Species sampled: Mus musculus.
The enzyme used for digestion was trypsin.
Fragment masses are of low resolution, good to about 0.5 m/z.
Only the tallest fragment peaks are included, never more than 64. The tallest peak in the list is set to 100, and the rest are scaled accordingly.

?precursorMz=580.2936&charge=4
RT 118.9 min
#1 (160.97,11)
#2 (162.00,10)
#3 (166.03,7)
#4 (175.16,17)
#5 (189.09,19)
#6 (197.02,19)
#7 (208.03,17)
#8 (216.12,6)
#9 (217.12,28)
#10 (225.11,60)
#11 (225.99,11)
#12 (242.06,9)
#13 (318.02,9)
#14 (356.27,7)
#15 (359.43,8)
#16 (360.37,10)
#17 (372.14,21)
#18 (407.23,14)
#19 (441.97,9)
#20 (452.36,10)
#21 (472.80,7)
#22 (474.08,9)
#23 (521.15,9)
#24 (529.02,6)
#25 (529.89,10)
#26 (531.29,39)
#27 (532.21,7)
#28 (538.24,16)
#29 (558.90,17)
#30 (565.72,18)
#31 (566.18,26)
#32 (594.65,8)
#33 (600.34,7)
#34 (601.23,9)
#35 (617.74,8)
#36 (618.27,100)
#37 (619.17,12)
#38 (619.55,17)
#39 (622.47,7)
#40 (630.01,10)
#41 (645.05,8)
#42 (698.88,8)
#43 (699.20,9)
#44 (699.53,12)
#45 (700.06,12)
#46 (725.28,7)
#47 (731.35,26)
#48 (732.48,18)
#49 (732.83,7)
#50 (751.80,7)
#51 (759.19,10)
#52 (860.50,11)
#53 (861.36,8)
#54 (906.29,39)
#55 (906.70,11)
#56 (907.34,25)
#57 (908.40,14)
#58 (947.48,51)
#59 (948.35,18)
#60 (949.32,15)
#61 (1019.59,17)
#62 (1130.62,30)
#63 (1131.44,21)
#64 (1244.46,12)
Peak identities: 175.16 -> y1 | 197.02 -> a2 | 225.11 -> b2 | 372.14 -> b3 | 407.23 -> b7++ | 472.80 -> b8++ | 531.29 -> y5 | 532.21 -> y5 iso1 | 538.24 -> y10++ | 566.18 -> b10++ | 600.34 -> y6-H2O | 618.27 -> y6 | 619.17 -> y6 iso1 | 622.47 -> b11++ | 698.88 -> y19+++ | 731.35 -> y7 | 860.50 -> y8 | 861.36 -> y8 iso1 | 947.48 -> y9 | 948.35 -> y9 iso1 | 1130.62 -> b10 | 1131.44 -> b10 iso1
Leading candidate: SHFGRDLMADLKSEISGDLAR
Reliability: 0.99
Other possibilities: none
Molecular formula: C98H160N30O33S | Error: -1.4 ppm | Share of listed intensity explained: 50% | Backbone bonds with an ion: 12 of 20 | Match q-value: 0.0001